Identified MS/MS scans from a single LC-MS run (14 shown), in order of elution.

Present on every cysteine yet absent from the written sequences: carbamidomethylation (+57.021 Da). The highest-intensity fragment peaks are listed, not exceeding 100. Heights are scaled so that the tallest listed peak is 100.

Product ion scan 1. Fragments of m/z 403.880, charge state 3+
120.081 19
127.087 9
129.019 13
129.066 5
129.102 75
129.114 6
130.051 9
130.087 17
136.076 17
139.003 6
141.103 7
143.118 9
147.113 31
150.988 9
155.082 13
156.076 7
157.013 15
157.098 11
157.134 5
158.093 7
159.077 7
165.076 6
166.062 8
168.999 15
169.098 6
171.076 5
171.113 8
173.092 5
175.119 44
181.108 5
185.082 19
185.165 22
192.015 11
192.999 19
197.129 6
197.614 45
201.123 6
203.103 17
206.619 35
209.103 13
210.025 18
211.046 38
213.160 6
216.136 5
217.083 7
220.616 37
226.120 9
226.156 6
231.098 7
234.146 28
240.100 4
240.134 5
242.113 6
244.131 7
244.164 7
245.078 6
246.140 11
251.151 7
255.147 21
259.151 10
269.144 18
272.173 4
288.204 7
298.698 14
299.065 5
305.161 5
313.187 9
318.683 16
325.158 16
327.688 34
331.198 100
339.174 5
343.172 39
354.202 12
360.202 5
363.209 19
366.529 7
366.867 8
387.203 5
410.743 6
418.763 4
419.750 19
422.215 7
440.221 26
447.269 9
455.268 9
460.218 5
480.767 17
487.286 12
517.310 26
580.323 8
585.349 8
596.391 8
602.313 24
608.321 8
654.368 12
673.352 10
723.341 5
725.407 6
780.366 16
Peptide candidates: {"ERGPPADGVPSK": "near certain"}
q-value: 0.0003
Measured neutral mass: 1208.618 Da
Assignments: 147.11 [y(1) +K] | 234.15 [y(2) +S] | 331.20 [y(3) +P] | 487.29 [y(5) +GV] | 602.31 [y(6) +D] | 673.35 [y(7) +A] | 343.17 [b(3) +ERG] | 440.22 [b(4) +P] | 220.62 [b(4)^2] | 269.14 [b(5)^2 +P] | 608.32 [b(6) +A] | 723.34 [b(7) +D] | 780.37 [b(8) +G] | 129.10 [y(1)-H2O] | 130.09 [y(1)-NH3] | 216.14 [y(2)-H2O] | 313.19 [y(3)-H2O] | 157.10 [y(3)-H2O^2] | 325.16 [b(3)-H2O] | 422.22 [b(4)-H2O] | 580.32 [a(6)] | 129.11 [immonium R]

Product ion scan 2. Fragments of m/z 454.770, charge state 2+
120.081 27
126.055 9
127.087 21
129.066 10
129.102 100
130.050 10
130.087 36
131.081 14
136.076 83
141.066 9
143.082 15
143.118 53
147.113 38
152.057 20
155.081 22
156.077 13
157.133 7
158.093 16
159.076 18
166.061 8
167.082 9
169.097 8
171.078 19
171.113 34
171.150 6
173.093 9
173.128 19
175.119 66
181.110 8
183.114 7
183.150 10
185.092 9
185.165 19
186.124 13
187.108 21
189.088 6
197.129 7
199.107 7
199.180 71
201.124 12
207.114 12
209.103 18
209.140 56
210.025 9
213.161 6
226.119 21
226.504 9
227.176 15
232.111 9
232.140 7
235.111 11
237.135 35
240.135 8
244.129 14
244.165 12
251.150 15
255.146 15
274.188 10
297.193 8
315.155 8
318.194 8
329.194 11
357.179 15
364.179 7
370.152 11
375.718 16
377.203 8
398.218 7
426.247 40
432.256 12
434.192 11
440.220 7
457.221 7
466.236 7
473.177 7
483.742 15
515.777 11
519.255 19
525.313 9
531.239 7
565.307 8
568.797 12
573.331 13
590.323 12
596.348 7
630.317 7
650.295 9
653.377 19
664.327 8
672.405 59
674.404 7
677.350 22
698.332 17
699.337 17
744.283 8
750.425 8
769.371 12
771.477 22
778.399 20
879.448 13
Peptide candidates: {"HVVLSTPR": "very likely"}
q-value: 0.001
Measured neutral mass: 907.525 Da
Assignments: 175.12 [y(1) +R] | 573.33 [y(5)] | 672.41 [y(6) +V] | 771.48 [y(7) +V] | 237.14 [b(2) +HV] | 158.09 [y(1)-NH3] | 255.15 [y(2)-NH3] | 318.19 [b(3)-H2O] | 209.14 [a(2)]

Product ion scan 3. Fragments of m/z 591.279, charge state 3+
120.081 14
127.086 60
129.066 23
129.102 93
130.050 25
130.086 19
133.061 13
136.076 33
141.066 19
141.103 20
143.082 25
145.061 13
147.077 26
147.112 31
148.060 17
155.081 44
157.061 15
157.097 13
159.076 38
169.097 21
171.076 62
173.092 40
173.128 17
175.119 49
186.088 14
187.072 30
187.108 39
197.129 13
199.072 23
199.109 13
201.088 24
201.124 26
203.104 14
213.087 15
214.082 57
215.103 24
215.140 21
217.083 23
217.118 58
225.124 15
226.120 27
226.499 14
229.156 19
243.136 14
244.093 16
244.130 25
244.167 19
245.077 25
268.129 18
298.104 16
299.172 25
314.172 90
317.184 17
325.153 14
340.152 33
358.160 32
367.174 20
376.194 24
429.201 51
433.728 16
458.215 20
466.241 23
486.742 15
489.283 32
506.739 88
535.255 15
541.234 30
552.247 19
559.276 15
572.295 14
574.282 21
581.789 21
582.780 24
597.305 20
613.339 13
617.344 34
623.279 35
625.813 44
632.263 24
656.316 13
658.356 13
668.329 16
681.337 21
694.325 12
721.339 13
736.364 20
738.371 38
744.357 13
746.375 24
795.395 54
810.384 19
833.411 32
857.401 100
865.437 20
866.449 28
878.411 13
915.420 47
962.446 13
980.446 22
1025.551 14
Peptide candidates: {"ASHAVTENESEQLNSR": "very likely"}
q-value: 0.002
Measured neutral mass: 1770.815 Da
Assignments: 175.12 [y(1) +R] | 376.19 [y(3) +NS] | 489.28 [y(4) +L] | 617.34 [y(5) +Q] | 746.38 [y(6) +E] | 833.41 [y(7) +S] | 962.45 [y(8) +E] | 159.08 [b(2) +AS] | 367.17 [b(4) +HA] | 466.24 [b(5) +V] | 810.38 [b(8) +TEN] | 694.33 [y(12)-H2O^2] | 141.07 [b(2)-H2O]

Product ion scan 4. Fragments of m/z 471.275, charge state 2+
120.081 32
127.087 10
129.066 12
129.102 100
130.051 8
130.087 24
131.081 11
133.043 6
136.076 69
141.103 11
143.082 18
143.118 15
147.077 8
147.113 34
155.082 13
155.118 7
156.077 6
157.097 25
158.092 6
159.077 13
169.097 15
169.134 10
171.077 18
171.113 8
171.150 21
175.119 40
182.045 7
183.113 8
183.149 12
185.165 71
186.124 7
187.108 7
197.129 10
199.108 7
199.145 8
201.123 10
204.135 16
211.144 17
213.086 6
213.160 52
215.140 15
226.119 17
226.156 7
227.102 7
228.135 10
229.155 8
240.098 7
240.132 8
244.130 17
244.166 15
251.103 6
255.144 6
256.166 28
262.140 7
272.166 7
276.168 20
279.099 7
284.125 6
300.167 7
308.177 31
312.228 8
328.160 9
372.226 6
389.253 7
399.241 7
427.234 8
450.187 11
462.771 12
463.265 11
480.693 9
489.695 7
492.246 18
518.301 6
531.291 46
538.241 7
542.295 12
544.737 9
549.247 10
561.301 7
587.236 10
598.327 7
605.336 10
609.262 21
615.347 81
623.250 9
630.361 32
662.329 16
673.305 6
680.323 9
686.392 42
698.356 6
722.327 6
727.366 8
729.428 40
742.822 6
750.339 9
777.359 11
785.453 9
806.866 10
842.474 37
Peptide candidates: {"VGVAPETLR": "near certain"}
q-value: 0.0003
Measured neutral mass: 940.535 Da
Assignments: 175.12 [y(1) +R] | 389.25 [y(3) +TL] | 615.35 [y(5) +PE] | 308.18 [y(5)^2] | 785.45 [y(7) +VA] | 842.47 [y(8) +G] | 157.10 [b(2) +VG] | 256.17 [b(3) +V] | 158.09 [y(1)-NH3] | 372.23 [y(3)-NH3] | 129.10 [a(2)] | 228.14 [internal GVA]

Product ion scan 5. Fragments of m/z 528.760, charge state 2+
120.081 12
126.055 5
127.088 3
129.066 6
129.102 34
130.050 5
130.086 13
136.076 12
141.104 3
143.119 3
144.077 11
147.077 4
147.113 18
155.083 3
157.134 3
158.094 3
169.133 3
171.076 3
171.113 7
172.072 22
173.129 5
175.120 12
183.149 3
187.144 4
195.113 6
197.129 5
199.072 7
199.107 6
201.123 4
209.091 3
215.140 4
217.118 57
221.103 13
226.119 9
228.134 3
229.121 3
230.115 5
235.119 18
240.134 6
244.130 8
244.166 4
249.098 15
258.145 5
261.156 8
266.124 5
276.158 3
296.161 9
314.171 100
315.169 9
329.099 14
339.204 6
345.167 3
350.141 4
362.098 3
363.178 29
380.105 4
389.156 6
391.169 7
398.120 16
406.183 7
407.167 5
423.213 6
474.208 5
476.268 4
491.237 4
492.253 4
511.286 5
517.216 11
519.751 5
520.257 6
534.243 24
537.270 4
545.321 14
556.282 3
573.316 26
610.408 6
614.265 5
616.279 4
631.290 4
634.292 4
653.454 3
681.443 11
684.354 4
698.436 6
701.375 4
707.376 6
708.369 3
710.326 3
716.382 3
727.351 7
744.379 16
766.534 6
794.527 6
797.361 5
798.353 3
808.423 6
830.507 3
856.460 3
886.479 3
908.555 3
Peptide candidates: {"(pyro)-QHTGINFEK": "very likely"}
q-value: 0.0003
Measured neutral mass: 1055.505 Da
Assignments: 147.11 [y(1) +K] | 276.16 [y(2) +E] | 537.27 [y(4) +NF] | 707.38 [y(6) +GI] | 808.42 [y(7) +T] | 249.10 [b(2) +(pyro)-QH] | 350.14 [b(3) +T] | 407.17 [b(4) +G] | 520.26 [b(5) +I] | 634.29 [b(6) +N] | 129.10 [y(1)-H2O] | 130.09 [y(1)-NH3] | 258.15 [y(2)-H2O] | 389.16 [b(4)-H2O] | 616.28 [b(6)-H2O] | 221.10 [a(2)] | 519.75 [p-H2O^2] | 120.08 [immonium F]

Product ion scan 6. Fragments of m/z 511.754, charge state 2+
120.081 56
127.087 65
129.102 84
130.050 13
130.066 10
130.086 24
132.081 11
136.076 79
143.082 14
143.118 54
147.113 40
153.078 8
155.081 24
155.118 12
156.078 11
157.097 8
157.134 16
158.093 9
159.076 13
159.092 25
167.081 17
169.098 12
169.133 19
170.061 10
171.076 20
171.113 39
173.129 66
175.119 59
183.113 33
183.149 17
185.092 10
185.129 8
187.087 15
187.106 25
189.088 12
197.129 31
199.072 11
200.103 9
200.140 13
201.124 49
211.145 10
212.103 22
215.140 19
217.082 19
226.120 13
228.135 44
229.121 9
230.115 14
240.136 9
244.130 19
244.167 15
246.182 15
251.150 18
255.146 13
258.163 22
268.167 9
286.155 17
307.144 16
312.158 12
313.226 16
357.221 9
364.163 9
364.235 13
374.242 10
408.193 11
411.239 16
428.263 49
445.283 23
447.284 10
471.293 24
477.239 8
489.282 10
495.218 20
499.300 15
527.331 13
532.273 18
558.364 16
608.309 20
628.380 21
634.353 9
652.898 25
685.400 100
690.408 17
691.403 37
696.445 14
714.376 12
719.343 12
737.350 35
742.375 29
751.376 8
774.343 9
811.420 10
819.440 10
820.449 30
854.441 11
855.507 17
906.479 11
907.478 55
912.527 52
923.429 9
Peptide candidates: {"VWELSTCK": "very likely"}
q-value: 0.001
Measured neutral mass: 1021.493 Da
Assignments: 147.11 [y(1) +K] | 307.14 [y(2) +C] | 408.19 [y(3) +T] | 495.22 [y(4) +S] | 608.31 [y(5) +L] | 737.35 [y(6) +E] | 923.43 [y(7) +W] | 286.16 [b(2) +VW] | 129.10 [y(1)-H2O] | 130.09 [y(1)-NH3] | 719.34 [y(6)-H2O] | 258.16 [a(2)] | 159.09 [immonium W]

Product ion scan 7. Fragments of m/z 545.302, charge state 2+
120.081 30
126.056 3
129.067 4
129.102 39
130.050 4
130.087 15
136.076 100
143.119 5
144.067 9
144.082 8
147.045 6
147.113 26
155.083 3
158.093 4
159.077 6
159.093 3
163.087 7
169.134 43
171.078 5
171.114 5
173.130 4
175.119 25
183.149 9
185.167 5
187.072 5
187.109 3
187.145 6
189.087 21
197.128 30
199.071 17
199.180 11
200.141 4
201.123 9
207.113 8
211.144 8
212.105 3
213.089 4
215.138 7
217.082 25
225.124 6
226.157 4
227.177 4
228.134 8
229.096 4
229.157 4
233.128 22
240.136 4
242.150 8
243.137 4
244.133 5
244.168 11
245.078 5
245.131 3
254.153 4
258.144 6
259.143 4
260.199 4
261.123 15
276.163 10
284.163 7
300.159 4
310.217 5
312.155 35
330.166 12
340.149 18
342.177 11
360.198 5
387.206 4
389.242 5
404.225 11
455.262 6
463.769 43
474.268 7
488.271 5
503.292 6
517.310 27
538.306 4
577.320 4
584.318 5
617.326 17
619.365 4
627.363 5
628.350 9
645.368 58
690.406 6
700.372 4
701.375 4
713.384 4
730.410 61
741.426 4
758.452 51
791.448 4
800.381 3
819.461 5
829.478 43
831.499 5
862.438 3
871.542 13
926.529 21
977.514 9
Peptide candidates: {"YPVLNNLEK": "near certain"}
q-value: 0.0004
Measured neutral mass: 1088.589 Da
Assignments: 147.11 [y(1) +K] | 389.24 [y(3) +LE] | 503.29 [y(4) +N] | 617.33 [y(5) +N] | 730.41 [y(6) +L] | 829.48 [y(7) +V] | 926.53 [y(8) +P] | 463.77 [y(8)^2] | 261.12 [b(2) +YP] | 360.20 [b(3) +V] | 701.38 [b(6) +LNN] | 129.10 [y(1)-H2O] | 130.09 [y(1)-NH3] | 258.14 [y(2)-H2O] | 243.14 [y(4)-H2O^2] | 300.16 [y(5)-H2O^2] | 713.38 [y(6)-NH3] | 342.18 [b(3)-H2O] | 455.26 [b(4)-H2O] | 233.13 [a(2)] | 136.08 [immonium Y]

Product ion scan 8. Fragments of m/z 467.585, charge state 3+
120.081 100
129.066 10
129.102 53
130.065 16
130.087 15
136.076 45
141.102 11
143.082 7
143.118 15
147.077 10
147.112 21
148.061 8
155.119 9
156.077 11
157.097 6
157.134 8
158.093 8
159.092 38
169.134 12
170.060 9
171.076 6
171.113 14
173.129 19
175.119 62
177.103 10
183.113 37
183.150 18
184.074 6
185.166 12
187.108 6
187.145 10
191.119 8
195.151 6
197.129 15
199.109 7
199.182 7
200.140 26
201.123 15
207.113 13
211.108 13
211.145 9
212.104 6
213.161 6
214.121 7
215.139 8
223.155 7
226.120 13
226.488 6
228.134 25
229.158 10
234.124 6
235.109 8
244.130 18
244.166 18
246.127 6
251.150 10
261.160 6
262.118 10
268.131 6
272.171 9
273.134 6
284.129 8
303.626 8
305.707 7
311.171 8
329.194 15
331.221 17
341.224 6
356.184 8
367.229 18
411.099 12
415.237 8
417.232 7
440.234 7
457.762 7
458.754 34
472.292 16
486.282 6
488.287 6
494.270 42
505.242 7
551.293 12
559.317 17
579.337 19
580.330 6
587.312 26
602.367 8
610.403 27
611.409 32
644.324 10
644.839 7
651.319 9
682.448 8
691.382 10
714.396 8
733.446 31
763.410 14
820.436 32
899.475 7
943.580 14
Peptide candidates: {"LNWASGGGLVDRR": "near certain"}
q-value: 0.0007
Measured neutral mass: 1399.733 Da
Assignments: 175.12 [y(1) +R] | 331.22 [y(2) +R] | 415.24 [y(8)^2] | 458.75 [y(9)^2 +S] | 494.27 [y(10)^2 +A] | 587.31 [y(11)^2 +W] | 228.13 [b(2) +LN] | 158.09 [y(1)-NH3] | 899.48 [y(9)-NH3] | 211.11 [b(2)-NH3] | 200.14 [a(2)] | 159.09 [immonium W]

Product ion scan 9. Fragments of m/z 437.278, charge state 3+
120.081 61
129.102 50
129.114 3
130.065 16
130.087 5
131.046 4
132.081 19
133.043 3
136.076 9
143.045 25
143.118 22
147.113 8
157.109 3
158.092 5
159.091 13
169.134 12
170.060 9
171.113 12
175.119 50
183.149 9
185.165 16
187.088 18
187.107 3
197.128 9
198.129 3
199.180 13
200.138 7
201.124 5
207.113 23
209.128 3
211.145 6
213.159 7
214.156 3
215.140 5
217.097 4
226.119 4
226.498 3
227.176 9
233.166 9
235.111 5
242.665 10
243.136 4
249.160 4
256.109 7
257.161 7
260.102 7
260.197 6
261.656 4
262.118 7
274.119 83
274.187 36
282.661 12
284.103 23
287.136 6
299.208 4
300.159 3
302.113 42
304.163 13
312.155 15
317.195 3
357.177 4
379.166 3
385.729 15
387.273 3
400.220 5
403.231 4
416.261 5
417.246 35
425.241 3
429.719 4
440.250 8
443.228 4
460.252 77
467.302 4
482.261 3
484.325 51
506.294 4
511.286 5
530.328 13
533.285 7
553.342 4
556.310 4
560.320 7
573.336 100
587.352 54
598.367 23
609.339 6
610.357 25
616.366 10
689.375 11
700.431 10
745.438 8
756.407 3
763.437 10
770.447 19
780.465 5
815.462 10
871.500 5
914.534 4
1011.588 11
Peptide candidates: {"VLILTPIKDAAR": "very likely"}
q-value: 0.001
Measured neutral mass: 1308.812 Da
Assignments: 175.12 [y(1) +R] | 317.20 [y(3) +AA] | 560.32 [y(5) +KD] | 770.45 [y(7) +PI] | 385.73 [y(7)^2] | 871.50 [y(8) +T] | 213.16 [b(2) +VL] | 157.11 [y(1)-H2O] | 158.09 [y(1)-NH3] | 185.17 [a(2)] | 129.11 [immonium R]
Probable second peptide in the scan: VAKPVDIGLLER, 3+, precursor 437.27. Ions: 171.11 [b(2)] | 299.21 [b(3)] | 304.16 [y(2)] | 417.25 [y(3)] | 530.33 [y(4)] | 587.35 [y(5)] | 610.36 [b(6)] | 700.43 [y(6)] | 780.47 [b(8)] | 815.46 [y(7)] | 914.53 [y(8)] | 1011.59 [y(9)]

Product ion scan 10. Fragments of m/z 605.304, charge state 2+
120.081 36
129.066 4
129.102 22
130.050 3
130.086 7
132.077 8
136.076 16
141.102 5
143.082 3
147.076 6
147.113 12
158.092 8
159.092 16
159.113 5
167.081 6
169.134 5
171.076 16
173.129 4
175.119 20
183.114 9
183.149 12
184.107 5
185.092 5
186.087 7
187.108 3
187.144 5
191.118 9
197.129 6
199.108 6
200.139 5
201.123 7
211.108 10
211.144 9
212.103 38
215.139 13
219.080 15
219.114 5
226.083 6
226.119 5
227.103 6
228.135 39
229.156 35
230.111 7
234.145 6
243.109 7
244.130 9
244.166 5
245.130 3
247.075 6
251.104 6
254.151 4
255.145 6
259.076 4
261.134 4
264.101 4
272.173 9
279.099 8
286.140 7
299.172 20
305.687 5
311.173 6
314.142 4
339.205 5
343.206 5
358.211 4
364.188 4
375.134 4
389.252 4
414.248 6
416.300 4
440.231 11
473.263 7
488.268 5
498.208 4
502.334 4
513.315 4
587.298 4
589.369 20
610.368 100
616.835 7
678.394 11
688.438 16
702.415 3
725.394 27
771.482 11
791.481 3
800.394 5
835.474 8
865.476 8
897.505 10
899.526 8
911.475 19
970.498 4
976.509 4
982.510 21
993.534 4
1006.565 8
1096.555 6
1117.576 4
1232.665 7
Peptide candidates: {"DMQM(ox)VSLTLR": "very likely"}
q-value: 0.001
Measured neutral mass: 1208.593 Da
Assignments: 175.12 [y(1) +R] | 389.25 [y(3) +TL] | 502.33 [y(4) +L] | 589.37 [y(5) +S] | 688.44 [y(6) +V] | 835.47 [y(7) +M(ox)] | 247.08 [b(2) +DM] | 375.13 [b(3) +Q] | 158.09 [y(1)-NH3] | 473.26 [y(8)-H2O^2] | 219.08 [a(2)]

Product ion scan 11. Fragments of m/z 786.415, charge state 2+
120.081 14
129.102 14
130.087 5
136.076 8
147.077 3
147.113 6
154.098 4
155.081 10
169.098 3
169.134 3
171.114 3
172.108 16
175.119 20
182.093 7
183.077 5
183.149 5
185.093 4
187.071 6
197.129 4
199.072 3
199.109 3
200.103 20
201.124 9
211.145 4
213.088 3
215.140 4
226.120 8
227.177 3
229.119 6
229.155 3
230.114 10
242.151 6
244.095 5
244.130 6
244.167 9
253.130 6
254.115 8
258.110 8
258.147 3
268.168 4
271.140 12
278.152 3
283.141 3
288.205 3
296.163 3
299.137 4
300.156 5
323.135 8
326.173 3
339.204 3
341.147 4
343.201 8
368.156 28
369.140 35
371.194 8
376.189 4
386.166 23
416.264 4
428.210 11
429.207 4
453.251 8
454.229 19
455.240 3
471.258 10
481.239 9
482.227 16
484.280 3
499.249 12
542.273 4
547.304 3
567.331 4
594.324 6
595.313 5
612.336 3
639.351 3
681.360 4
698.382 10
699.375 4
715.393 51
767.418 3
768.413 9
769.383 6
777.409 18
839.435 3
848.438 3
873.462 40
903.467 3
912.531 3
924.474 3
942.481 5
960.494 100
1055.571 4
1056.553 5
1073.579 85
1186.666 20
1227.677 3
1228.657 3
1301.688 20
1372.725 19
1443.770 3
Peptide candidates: {"QAADILSSAPAMQIR": "near certain"}
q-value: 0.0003
Measured neutral mass: 1570.815 Da
Assignments: 175.12 [y(1) +R] | 288.21 [y(2) +I] | 416.26 [y(3) +Q] | 547.30 [y(4) +M] | 715.39 [y(6) +PA] | 873.46 [y(8) +SA] | 960.49 [y(9) +S] | 1073.58 [y(10) +L] | 1186.67 [y(11) +I] | 1301.69 [y(12) +D] | 1372.73 [y(13) +A] | 1443.77 [y(14) +A] | 200.10 [b(2) +QA] | 271.14 [b(3) +A] | 386.17 [b(4) +D] | 499.25 [b(5) +I] | 612.34 [b(6) +L] | 699.38 [b(7) +S] | 942.48 [y(9)-H2O] | 1055.57 [y(10)-H2O] | 1056.55 [y(10)-NH3] | 182.09 [b(2)-H2O] | 183.08 [b(2)-NH3] | 253.13 [b(3)-H2O] | 254.12 [b(3)-NH3] | 368.16 [b(4)-H2O] | 369.14 [b(4)-NH3] | 481.24 [b(5)-H2O] | 482.23 [b(5)-NH3] | 594.32 [b(6)-H2O] | 595.31 [b(6)-NH3] | 681.36 [b(7)-H2O] | 839.44 [b(9)-H2O] | 172.11 [a(2)] | 471.26 [a(5)] | 777.41 [p-H2O^2] | 169.10 [internal AP] | 187.07 [internal AD] | 201.12 [internal LS] | 227.18 [internal IL] | 229.12 [internal DI] | 242.15 [internal QI] | 258.11 [internal AAD] | 300.16 [internal ADI] | 371.19 [internal AADI]

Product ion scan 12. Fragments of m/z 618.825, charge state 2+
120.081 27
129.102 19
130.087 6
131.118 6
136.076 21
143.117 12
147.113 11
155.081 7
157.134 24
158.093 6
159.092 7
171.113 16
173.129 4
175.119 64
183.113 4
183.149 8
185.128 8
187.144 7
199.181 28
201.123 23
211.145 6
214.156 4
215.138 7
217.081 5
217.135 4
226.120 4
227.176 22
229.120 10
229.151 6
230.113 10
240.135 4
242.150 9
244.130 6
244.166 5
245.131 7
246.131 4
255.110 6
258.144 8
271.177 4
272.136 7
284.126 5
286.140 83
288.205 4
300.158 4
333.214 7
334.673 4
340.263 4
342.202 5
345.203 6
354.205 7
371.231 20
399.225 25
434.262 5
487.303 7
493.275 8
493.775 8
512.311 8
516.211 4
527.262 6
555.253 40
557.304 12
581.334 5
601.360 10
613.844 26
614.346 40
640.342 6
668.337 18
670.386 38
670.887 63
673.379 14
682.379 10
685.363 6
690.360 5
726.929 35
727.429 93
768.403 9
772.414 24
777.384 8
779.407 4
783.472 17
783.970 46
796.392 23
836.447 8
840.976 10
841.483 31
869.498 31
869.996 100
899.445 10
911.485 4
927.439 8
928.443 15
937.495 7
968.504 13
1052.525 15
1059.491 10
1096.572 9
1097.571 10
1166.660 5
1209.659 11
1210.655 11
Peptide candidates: {"ALDTYWAQLR": "very likely"}
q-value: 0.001
Measured neutral mass: 1235.635 Da
Assignments: 175.12 [y(1) +R] | 288.21 [y(2) +L] | 487.30 [y(4) +AQ] | 673.38 [y(5) +W] | 836.45 [y(6) +Y] | 937.50 [y(7) +T] | 1052.53 [y(8) +D] | 185.13 [b(2) +AL] | 300.16 [b(3) +D] | 158.09 [y(1)-NH3] | 271.18 [y(2)-NH3] | 157.13 [a(2)] | 136.08 [immonium Y] | 159.09 [immonium W]
Probable second peptide in the scan: IGDILILQGRPCQVIR, 3+, precursor 617.69. Ions: 171.11 [b(2)] | 286.14 [b(3)] | 399.23 [b(4)] | 512.31 [b(5)] | 772.41 [y(6)]

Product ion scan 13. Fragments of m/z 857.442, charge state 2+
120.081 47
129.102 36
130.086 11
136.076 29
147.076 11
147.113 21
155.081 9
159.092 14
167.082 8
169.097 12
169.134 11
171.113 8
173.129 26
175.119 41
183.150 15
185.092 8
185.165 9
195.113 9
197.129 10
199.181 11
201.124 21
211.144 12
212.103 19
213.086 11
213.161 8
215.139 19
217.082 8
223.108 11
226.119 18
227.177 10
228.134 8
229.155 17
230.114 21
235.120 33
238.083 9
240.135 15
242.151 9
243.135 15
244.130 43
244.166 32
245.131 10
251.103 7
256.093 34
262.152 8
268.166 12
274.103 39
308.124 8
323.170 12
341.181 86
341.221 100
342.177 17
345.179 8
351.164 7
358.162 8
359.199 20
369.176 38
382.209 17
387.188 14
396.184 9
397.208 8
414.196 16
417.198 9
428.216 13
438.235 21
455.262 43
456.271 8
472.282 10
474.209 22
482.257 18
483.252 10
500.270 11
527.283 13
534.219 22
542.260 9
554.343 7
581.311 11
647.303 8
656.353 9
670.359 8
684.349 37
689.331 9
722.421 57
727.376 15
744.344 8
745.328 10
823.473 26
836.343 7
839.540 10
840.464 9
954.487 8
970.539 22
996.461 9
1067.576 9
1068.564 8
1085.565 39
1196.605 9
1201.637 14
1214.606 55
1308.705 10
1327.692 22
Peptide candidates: {"EGSLLEDFTPAVNPPK": "near certain"}
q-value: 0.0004
Measured neutral mass: 1712.869 Da
Assignments: 147.11 [y(1) +K] | 244.17 [y(2) +P] | 341.22 [y(3) +P] | 455.26 [y(4) +N] | 722.42 [y(7) +PAV] | 823.47 [y(8) +T] | 970.54 [y(9) +F] | 1085.57 [y(10) +D] | 1214.61 [y(11) +E] | 1327.69 [y(12) +L] | 274.10 [b(3) +EGS] | 387.19 [b(4) +L] | 500.27 [b(5) +L] | 744.34 [b(7) +ED] | 129.10 [y(1)-H2O] | 130.09 [y(1)-NH3] | 438.24 [y(4)-NH3] | 1196.61 [y(11)-H2O] | 256.09 [b(3)-H2O] | 369.18 [b(4)-H2O] | 482.26 [b(5)-H2O] | 268.17 [internal PAV] | 358.16 [internal LED] | 382.21 [internal PAVN] | 120.08 [immonium F]

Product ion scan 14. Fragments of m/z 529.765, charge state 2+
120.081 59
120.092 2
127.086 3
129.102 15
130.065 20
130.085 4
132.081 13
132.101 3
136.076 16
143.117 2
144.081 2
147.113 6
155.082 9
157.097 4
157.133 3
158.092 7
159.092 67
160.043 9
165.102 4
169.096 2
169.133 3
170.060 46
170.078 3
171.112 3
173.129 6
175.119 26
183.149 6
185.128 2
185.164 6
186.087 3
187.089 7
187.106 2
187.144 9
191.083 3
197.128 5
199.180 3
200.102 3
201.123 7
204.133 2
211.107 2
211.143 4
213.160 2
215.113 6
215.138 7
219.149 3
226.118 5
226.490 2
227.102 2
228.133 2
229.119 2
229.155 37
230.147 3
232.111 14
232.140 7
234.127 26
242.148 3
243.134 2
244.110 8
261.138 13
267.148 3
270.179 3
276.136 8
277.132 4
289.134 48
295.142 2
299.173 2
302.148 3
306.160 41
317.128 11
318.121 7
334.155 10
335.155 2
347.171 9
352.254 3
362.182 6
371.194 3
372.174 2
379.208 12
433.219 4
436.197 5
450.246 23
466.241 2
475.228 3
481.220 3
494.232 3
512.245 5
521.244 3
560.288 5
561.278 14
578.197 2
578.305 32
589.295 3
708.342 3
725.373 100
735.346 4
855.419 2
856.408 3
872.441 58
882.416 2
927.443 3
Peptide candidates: {"WFFQAFGR": "near certain"}
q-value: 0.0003
Measured neutral mass: 1057.515 Da
Assignments: 175.12 [y(1) +R] | 232.14 [y(2) +G] | 379.21 [y(3) +F] | 450.25 [y(4) +A] | 578.31 [y(5) +Q] | 725.37 [y(6) +F] | 872.44 [y(7) +F] | 334.16 [b(2) +WF] | 481.22 [b(3) +F] | 158.09 [y(1)-NH3] | 215.11 [y(2)-NH3] | 362.18 [y(3)-NH3] | 433.22 [y(4)-NH3] | 561.28 [y(5)-NH3] | 708.34 [y(6)-NH3] | 855.42 [y(7)-NH3] | 306.16 [a(2)] | 200.10 [internal QA] | 267.15 [internal FF-CO] | 276.14 [internal FQ] | 295.14 [internal FF] | 347.17 [internal FQA] | 120.08 [immonium F] | 159.09 [immonium W]

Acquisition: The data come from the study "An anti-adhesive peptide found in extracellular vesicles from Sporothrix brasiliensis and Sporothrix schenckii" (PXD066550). Organism(s): Sporothrix sp. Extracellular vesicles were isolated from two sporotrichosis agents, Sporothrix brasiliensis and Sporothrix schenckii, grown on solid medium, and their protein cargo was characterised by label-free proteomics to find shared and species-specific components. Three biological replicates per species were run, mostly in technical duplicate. The proteins had been digested by trypsin. MS/MS on Orbitrap Exploris 480, fragmentation by HCD.